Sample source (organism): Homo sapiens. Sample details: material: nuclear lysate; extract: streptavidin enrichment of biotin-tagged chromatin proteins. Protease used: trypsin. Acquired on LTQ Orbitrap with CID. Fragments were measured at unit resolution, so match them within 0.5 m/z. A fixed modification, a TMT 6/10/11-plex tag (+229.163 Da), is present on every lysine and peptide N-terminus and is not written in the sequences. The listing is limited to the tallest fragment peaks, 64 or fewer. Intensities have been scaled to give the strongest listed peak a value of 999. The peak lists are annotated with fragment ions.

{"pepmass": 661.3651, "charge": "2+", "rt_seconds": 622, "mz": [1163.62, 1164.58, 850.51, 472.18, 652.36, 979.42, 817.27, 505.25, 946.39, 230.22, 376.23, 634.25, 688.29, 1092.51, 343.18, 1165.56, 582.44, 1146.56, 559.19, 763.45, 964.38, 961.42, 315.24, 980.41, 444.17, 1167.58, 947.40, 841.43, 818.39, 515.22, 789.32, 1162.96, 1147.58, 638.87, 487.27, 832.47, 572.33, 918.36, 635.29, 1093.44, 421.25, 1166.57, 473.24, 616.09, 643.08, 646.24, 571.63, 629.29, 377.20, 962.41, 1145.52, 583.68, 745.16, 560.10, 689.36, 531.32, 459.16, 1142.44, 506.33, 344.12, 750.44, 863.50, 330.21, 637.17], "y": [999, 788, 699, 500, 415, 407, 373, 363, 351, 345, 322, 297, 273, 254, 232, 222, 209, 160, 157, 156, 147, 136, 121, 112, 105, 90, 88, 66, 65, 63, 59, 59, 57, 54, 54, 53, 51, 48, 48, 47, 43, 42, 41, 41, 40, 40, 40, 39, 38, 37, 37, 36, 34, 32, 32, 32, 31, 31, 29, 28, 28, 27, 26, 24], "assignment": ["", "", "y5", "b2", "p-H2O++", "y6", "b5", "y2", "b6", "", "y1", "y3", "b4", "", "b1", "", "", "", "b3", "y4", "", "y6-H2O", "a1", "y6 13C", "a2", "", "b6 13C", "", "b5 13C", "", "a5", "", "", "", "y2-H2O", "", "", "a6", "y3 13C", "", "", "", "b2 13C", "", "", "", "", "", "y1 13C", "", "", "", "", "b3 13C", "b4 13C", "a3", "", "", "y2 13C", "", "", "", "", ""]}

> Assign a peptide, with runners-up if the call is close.
LESEEEK - 0.99

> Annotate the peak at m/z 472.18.
You are looking at b2 at m/z 472.18, which corresponds to the first 2 residues (LE), charge 1+.

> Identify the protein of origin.
RNA-binding protein 5 (RBM5, P52756), residues 634 to 640.

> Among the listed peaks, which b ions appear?
b1, b2, b3, b4, b5 and b6.

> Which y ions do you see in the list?
y1, y2, y3, y4, y5 and y6.